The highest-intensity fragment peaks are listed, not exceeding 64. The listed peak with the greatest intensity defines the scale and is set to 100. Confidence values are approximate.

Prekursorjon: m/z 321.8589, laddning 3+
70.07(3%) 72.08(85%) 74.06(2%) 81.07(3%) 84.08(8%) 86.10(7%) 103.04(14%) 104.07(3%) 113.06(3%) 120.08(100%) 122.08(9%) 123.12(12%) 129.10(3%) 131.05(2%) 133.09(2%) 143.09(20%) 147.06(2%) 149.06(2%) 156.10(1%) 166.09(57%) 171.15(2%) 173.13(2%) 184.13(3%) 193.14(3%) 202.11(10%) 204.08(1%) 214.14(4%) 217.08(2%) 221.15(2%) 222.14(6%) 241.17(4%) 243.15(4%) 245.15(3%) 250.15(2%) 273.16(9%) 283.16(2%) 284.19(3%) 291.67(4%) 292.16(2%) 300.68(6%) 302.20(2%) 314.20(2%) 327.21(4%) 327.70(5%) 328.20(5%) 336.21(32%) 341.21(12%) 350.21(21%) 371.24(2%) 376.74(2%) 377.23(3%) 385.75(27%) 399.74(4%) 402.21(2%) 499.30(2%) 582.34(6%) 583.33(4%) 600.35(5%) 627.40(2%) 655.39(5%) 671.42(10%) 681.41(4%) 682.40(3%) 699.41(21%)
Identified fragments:
120.08,immonium F
72.08,immonium V
166.09,y1
699.41,b6
350.21,b6 2+
341.21,b6-H2O 2+
671.42,a6
84.08,immonium K-NH3
582.34,b5-H2O
300.68,b5 2+
600.35,b5
291.67,b5-H2O 2+
399.74,b7 2+
681.41,b6-H2O
250.15,b4 2+
499.30,b4
292.16,b5-NH3 2+
74.06,immonium T
Best hit: KDRVTVVF, 98%
Molecular formula: C44H74N12O12
Calculated monoisotopic mass: 962.5549 Da
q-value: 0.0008
From protein: Actin-related protein 2/3 complex subunit 2 (ARPC2, O15144)
Species: Homo sapiens
Measured neutral mass: 962.555 Da
Residues whose order the peaks leave open: K1-V4

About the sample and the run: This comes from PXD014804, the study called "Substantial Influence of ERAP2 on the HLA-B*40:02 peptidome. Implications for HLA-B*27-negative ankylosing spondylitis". Sample: Homo sapiens. These peptides were analyzed without prior protease digestion. The fragmentation method was HCD, and the measurements were made on Q Exactive.